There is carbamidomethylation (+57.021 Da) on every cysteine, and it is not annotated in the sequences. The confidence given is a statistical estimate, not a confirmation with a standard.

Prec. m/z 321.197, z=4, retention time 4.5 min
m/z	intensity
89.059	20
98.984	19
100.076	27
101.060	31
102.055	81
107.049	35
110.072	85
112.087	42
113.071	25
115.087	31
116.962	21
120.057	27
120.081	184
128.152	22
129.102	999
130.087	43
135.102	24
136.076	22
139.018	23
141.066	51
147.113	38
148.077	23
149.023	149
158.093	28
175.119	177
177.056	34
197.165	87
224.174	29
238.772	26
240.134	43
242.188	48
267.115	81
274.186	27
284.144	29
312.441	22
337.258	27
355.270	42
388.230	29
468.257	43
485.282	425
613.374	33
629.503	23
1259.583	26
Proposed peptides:
1) KLINAEKPNVR 0.99
Calculated monoisotopic mass: 1280.7565 Da; Backbone bonds with an ion: 7 of 10; Protein: ATP-dependent zinc metalloprotease FtsH (ftsH, P71408); Position in protein: 158-168; Observed mass: 1280.759 Da; Order not fixed by the main ion series: K1-L2, N4-E6
Labelled peaks: E immonium (102.055) | R-NH3 immonium (112.087) | y1-NH3 (158.093) | y1 (175.119) | b2-H2O (224.174) | b2 (242.188) | y2 (274.186) | b3-H2O (337.258) | b3 (355.270) | y3 (388.230) | y4-NH3 (468.257) | y4 (485.282) | y5 (613.374)

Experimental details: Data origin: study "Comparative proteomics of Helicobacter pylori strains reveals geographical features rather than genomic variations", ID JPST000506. Recorded for this sample: organism: Helicobacter pylori. Proteins were digested with trypsin.